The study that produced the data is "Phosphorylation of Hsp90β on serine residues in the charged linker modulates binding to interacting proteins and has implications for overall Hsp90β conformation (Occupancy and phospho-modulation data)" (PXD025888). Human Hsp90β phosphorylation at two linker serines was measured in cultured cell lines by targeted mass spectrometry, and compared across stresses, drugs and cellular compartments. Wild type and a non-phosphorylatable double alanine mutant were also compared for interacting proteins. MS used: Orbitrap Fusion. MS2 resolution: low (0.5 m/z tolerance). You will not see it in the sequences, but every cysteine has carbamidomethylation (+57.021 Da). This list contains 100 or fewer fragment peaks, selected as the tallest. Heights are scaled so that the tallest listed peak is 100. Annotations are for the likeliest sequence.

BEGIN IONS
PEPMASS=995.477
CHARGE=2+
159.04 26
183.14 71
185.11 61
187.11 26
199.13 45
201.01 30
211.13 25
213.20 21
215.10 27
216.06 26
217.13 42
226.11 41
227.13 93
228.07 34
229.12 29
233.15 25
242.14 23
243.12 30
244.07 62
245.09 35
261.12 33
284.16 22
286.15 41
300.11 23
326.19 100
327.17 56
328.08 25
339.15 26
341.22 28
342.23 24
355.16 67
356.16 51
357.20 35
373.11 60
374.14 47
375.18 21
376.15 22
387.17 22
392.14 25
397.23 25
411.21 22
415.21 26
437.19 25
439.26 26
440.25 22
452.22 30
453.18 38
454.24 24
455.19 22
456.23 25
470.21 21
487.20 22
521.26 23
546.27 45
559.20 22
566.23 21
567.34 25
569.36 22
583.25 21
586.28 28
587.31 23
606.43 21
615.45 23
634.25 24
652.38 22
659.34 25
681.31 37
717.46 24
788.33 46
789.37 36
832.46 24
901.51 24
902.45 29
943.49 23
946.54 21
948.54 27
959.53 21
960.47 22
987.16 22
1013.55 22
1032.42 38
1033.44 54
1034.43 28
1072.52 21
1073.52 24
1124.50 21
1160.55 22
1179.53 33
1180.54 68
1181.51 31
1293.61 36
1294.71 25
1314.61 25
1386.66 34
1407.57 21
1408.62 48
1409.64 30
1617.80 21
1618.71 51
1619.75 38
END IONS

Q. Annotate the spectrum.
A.
286.15  y2+ +MK[+8.0142]
415.21  y3+ +E
546.27  y4+ +M
659.34  y5+ +I
788.33  y6+ +E
901.51  y7+ +I
1032.42  y8+ +M
1179.53  y9+ +F
1407.57  y11+ +DL
1617.80  y13+ +PI
244.07  b2+ +QD
373.11  b3+ +E
470.21  b4+ +P
583.25  b5+ +I
226.11  b2-H2O+
227.13  b2-NH3+
355.16  b3-H2O+
452.22  b4-H2O+
453.18  b4-NH3+
566.23  b5-NH3+
681.31  b6-NH3+
1072.52  b9-NH3+
1314.61  b11-NH3+

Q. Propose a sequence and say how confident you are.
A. QDEPIDLFMIEIMEMK[+8.0142] - 99%

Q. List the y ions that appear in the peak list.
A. y2, y3, y4, y5, y6, y7, y8, y9, y11 and y13.

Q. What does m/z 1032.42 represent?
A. m/z 1032.42, ion y8+, the last 8 residues (MIEIMEMK), charge 1+.

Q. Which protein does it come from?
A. T-complex protein 1 subunit zeta (CCT6A, P40227), residues 182 to 197.